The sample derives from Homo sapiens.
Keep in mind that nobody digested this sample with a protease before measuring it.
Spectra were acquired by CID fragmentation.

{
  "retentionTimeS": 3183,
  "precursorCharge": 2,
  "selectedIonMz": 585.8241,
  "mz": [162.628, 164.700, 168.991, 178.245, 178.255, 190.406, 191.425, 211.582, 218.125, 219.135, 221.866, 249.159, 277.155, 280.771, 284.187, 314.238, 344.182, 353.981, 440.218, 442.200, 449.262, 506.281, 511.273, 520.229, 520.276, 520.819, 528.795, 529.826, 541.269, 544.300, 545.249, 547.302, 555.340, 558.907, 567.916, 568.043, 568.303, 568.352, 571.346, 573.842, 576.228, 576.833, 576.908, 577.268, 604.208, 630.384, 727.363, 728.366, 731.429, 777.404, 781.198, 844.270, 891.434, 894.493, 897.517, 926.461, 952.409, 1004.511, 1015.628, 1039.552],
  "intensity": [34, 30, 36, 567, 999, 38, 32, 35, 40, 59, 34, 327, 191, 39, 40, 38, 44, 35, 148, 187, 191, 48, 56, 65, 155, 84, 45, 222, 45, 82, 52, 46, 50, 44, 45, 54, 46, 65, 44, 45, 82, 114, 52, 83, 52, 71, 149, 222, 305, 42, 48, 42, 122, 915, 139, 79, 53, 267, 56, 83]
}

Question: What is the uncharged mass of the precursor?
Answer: Using (m/z − 1.00728) × 2, the mass is 1169.634 Da.

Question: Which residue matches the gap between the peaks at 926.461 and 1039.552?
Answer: For a gap of 113.091, the match is leucine or isoleucine (L/I), with residue mass 113.084.

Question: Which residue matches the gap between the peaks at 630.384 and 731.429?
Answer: Observed difference: 101.045. Matching residue: threonine (T). Residue mass: 101.048.

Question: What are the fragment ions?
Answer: {"y5": 630.384, "y6 +T": 731.429, "y7 +Y": 894.493, "b2 +YL": 277.155, "b3 +Y": 440.218, "b4 +T": 541.269, "b7 +KEQ": 926.461, "b8 +L": 1039.552, "b8++": 520.276, "b8-H2O++": 511.273, "a2": 249.159}

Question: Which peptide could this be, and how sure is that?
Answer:
1. YLYTKEQLL (confidence 99%)

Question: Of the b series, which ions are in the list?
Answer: b2, b3, b4, b7 and b8.

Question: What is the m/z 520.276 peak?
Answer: That peak, m/z 520.276, is b8++: the first 8 residues (YLYTKEQL), charge 2+.

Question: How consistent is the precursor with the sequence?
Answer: A theoretical m/z of 585.8239 puts the error at +0.4 ppm.

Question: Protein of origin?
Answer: Mitochondrial inner membrane m-AAA protease component AFG3L2 (AFG3L2, Q9Y4W6), residues 614 to 622.